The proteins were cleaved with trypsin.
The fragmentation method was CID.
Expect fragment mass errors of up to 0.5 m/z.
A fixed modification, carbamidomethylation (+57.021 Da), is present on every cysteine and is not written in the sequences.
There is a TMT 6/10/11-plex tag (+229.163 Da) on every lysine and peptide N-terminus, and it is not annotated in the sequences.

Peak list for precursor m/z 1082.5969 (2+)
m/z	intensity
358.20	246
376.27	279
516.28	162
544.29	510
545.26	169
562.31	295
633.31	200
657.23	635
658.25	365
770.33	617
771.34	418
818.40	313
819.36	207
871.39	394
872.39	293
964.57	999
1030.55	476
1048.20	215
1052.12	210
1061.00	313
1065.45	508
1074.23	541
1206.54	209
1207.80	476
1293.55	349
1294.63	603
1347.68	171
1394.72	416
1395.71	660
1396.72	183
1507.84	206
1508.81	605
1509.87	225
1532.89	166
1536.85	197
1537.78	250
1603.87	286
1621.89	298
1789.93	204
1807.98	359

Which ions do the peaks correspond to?
376.27,y(1)+ +K
562.31,y(2)+ +W
633.31,y(3)+ +A
818.40,y(5)+ +AN
1048.20,y(7)+ +TE
1206.54,y(9)+ +GT
1293.55,y(10)+ +S
1394.72,y(11)+ +T
1507.84,y(12)+ +L
358.20,b(1)+ +Q
544.29,b(2)+ +W
657.23,b(3)+ +L
770.33,b(4)+ +L
871.39,b(5)+ +T
1603.87,y(13)-NH3+
1789.93,y(14)-NH3+
516.28,a(2)+
819.36,y(5)+ isotope

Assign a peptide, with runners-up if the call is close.
QWLLTSGTTEANAWK
Probability correct: 0.99

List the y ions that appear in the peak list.
y1, y2, y3, y5, y7, y9, y10, y11 and y12.

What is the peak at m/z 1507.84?
m/z 1507.84 = y(12)+; the last 12 residues (LTSGTTEANAWK), charge 1+.

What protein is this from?
Streptavidin (P22629, Streptomyces avidinii), residues 131 to 145.

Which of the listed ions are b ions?
b1, b2, b3, b4 and b5.